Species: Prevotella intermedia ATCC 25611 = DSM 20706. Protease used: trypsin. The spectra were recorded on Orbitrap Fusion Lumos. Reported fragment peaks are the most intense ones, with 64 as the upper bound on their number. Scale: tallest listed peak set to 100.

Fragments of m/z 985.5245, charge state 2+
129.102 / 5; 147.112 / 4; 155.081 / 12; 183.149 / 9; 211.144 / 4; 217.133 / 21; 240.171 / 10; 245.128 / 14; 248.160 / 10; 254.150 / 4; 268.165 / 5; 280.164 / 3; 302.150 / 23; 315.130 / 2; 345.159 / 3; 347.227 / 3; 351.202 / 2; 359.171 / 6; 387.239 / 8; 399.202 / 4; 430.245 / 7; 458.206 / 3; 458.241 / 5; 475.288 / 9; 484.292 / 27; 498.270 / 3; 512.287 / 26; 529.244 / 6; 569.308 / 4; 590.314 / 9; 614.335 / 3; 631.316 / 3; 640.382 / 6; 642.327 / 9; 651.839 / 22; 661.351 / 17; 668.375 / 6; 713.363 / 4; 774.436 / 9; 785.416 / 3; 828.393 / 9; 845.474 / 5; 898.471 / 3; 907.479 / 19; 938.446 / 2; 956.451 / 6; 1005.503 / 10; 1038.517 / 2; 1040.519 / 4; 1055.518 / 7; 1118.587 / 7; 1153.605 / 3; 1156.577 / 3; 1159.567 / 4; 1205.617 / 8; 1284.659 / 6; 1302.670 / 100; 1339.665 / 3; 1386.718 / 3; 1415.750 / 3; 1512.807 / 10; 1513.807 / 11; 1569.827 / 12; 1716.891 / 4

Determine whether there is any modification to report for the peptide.
Yes, namely carbamidomethylation on C11.

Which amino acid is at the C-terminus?
Lysine, symbol K.

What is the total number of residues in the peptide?
19 amino acid residues.

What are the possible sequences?
GVPFGPIPSLC(cam)AIADQVTK
Match confidence: 99%

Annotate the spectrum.
129.102 a2+, 147.112 y1+, 155.081 GP internal, 183.149 PI-CO internal, 211.144 PI internal, 217.133 PF-CO internal, 245.128 PF internal, 248.160 y2+, 254.150 b3+, 268.165 GPI internal, 302.150 PFG internal, 315.130 ADQ internal, 345.159 LC(cam)A internal, 347.227 y3+, 399.202 PFGP internal, 430.245 a5+, 458.206 PSLC(cam) internal, 458.241 b5+, 475.288 y4+, 512.287 PFGPI internal, 529.244 PSLC(cam)A internal, 590.314 y5+, 640.382 a7+, 642.327 PSLC(cam)AI internal, 651.839 y12++, 661.351 y6+, 668.375 b7+, 774.436 y7+, 785.416 y15++, 845.474 y8+, 898.471 y17-H2O++, 907.479 y17++, 1005.503 y9+, 1118.587 y10+, 1205.617 y11+, 1284.659 y12-H2O+, 1302.670 y12+, 1415.750 y13+, 1512.807 y14+, 1513.807 y14+ isotope, 1569.827 y15+, 1716.891 y16+

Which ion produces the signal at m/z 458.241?
You are looking at b5+ at m/z 458.241, which corresponds to the first 5 residues (GVPFG), charge 1+.